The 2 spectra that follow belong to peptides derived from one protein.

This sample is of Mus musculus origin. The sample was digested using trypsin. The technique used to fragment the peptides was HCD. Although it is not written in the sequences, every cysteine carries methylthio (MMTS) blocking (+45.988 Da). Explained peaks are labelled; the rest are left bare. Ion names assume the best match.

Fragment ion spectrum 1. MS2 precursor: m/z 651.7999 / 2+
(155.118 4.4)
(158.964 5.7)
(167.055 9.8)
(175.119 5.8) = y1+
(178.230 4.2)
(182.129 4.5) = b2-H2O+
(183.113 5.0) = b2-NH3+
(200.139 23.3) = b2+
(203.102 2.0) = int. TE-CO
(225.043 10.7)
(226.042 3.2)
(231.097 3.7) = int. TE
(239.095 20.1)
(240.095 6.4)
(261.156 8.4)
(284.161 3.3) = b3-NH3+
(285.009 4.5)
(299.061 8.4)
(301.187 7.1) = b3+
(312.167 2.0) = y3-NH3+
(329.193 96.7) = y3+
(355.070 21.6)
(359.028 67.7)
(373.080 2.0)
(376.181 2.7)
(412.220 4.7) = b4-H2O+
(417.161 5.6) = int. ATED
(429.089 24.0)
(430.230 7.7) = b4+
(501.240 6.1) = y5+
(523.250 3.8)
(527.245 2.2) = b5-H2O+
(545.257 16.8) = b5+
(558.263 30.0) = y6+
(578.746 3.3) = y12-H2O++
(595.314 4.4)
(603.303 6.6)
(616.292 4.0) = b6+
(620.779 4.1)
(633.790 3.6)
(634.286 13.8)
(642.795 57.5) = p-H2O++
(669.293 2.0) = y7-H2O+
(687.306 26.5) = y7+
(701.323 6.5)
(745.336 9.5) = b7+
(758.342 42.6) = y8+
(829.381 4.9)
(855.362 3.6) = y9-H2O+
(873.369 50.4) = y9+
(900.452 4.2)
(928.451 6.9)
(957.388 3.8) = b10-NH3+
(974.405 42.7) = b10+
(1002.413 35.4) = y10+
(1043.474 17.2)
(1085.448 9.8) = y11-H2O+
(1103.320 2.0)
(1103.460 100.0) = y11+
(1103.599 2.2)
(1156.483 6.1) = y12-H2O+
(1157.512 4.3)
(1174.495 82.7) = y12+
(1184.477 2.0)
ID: KATEDAEGGDGPR (very strong)

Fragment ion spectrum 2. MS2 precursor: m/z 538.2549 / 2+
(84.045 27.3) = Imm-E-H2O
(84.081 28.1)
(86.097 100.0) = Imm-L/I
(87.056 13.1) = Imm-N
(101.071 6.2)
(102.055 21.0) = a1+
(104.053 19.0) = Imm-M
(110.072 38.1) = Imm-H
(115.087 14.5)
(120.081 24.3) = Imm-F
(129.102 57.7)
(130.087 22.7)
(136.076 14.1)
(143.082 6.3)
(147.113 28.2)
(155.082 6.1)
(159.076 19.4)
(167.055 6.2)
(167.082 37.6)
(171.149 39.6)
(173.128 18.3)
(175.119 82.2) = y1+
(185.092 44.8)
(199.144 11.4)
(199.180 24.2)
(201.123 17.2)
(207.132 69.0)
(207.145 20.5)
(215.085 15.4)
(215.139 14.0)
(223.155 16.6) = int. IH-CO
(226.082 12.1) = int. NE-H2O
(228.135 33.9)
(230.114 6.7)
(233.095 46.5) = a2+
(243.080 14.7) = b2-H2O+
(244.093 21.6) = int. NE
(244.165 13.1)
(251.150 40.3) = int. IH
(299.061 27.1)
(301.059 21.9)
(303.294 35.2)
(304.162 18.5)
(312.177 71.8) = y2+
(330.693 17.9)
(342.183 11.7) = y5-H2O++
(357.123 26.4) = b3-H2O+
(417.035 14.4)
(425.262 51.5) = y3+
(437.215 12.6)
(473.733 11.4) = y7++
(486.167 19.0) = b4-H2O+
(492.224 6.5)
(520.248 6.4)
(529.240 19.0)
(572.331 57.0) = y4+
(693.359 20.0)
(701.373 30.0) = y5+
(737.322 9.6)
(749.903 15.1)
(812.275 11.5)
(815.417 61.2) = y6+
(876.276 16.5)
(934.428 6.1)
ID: EMNEFIHR (very strong)

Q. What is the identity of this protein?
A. Arginine/serine-rich protein PNISR (Pnisr, A2AJT4).

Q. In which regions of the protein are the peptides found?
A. KATEDAEGGDGPR (269-281), EMNEFIHR (454-461).

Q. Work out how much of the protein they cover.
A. The peptides cover 21 of the 805 residues, i.e. 3%.